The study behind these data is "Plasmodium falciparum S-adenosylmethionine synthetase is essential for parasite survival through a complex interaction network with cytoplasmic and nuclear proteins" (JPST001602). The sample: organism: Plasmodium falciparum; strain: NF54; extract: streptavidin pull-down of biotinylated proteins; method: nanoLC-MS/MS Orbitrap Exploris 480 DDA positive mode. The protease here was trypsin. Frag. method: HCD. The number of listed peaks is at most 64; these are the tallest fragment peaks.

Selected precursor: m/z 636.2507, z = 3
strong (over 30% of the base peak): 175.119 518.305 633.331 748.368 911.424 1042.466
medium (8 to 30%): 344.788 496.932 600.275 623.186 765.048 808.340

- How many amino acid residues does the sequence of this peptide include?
  A total of 15 residues.

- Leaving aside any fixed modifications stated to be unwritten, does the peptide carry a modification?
  Yes. Modification list: carbamidomethylation on C2.

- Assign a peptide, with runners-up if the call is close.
  MC(+57.02)DDTNQMYDDTNKR
Probability correct: 0.99

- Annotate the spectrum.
  175.119 = y1+ | 518.305 = y4+ | 623.186 = b5+ | 633.331 = y5+ | 748.368 = y6+ | 808.340 = y13++ | 911.424 = y7+ | 1042.466 = y8+

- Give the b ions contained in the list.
  b5.

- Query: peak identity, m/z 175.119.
  It is y1+ at m/z 175.119: the last residue (R), charge 1+.

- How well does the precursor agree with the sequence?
  The calculated value is m/z 636.2503, and the resulting error is +0.6 ppm.